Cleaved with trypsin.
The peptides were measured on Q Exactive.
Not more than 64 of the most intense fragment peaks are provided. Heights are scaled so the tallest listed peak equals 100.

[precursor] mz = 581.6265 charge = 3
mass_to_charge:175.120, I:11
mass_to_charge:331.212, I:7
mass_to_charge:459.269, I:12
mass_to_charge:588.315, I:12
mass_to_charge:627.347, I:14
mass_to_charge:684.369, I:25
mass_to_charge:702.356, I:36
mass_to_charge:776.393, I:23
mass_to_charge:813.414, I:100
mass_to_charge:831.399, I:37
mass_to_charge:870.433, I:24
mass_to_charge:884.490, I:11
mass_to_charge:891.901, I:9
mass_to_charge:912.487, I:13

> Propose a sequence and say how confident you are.
VRELEGEVENEQK(+27.99)R [90%]

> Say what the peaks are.
b7	813.414
y6	831.399
y5	702.356
b6	684.369
b5	627.347
b8	912.487
y3	459.269
y4	588.315
a8	884.490
y1	175.120
y2	331.212

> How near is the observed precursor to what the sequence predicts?
The m/z should be 581.6271 in theory, so the error is -1.0 ppm.

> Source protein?
Myosin-1 (Myh1, Q5SX40), residues 1826 to 1839; number of other genes with the same peptide: 1.

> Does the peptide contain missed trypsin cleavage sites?
Yes; the enzyme missed 1, after R2.